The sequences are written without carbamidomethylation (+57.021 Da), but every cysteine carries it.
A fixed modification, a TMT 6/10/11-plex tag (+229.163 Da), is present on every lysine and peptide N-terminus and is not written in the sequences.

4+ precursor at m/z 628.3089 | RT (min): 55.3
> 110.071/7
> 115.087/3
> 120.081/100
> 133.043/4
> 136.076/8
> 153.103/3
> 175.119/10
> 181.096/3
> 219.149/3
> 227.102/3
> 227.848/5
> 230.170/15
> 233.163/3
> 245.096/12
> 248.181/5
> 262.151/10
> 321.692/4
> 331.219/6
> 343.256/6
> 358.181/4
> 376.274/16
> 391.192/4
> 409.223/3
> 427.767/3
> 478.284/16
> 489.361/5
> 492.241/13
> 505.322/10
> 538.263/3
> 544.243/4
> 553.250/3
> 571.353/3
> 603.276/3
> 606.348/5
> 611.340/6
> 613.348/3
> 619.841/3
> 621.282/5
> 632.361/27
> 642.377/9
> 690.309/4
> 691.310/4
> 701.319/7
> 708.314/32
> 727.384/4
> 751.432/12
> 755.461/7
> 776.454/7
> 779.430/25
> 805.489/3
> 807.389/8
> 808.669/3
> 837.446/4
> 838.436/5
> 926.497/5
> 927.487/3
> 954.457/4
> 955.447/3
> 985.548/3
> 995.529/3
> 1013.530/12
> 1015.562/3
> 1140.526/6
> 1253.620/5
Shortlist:
1. TFPGFFSPM(+15.99)LGEFVSETESR - 99%
Monoisotopic mass: 2509.2038 Da
Precursor mass error: +1.1 ppm
Protein match: Fibrinogen alpha chain (FGA, P02671)
Location: 528-547
Species: Homo sapiens
Measured neutral mass: 2509.206 Da
Order not shown by the fragments: P3-G4, P8-M9, G11-E12
Ion assignments: 120.081: F immonium | 708.314: y6 | 632.361: b4 | 779.430: b5 | 478.284: b2 | 230.170: intact tag | 492.241: y4 | 1013.530: b7 | 245.096: int(PM(+15.99)) | 751.432: a5 | 262.151: y2 | 175.119: y1 | 807.389: y7 | 1140.526: y10 | 331.219: b1 | 621.282: y5 | 1253.620: y11 | 926.497: b6 | 544.243: int(PM(+15.99)LGE) | 691.310: int(PM(+15.99)LGEF) | 358.181: int(PM(+15.99)L) | 954.457: y8 | 690.309: y6-H2O | 391.192: y3 | 603.276: y5-H2O | 995.529: b7-H2O

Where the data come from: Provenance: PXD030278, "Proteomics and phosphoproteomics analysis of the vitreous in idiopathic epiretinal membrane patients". The sample was obtained from Homo sapiens. The sample: material: vitreous humor. The peptides result from digestion with trypsin. How were the spectra acquired? On Orbitrap Exploris 480, using HCD.